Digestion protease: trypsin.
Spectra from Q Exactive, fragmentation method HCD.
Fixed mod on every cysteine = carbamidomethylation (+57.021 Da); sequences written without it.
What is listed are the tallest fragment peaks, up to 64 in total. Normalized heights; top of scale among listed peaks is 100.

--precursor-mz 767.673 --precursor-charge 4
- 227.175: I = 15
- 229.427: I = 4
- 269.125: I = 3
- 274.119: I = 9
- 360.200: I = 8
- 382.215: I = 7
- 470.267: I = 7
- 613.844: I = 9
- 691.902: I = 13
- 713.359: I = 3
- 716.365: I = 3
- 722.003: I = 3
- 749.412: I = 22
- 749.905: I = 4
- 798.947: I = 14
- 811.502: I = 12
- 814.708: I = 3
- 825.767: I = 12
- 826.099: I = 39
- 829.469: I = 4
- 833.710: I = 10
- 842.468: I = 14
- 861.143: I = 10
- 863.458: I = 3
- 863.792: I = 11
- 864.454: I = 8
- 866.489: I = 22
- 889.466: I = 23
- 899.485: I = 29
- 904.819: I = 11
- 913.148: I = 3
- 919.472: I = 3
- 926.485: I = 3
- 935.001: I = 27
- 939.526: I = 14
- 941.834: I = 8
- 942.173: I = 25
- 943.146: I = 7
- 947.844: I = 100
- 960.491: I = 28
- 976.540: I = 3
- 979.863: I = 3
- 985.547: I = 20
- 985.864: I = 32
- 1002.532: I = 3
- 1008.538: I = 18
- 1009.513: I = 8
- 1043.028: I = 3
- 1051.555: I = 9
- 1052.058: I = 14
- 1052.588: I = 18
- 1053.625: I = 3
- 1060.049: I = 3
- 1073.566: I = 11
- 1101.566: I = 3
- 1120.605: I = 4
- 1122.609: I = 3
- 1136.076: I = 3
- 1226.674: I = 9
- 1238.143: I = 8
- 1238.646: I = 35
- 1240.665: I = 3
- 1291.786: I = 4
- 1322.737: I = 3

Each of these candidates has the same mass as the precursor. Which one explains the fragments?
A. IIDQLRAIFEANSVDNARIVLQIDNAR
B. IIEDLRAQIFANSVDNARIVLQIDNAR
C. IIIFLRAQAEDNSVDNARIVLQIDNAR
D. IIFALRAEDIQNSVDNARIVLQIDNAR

B, that is, IIEDLRAQIFANSVDNARIVLQIDNAR. The b and y ions that match come to 14 for A, 18 for B, 12 for C and 12 for D.

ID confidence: very strong
Peaks accounted for:
m/z 227.175: b2
m/z 360.200: y3
m/z 470.267: b8++
m/z 691.902: y12++
m/z 716.365: y6
m/z 749.412: y13++
m/z 798.947: y14++
m/z 829.469: y7
m/z 842.468: y15++
m/z 866.489: y23+++
m/z 899.485: y16++
m/z 904.819: y24+++
m/z 926.485: y17-NH3++
m/z 935.001: y17++
m/z 939.526: b8
m/z 947.844: y25+++
m/z 985.547: y26+++
m/z 1008.538: y18++
m/z 1120.605: y20-NH3++
m/z 1240.665: b22++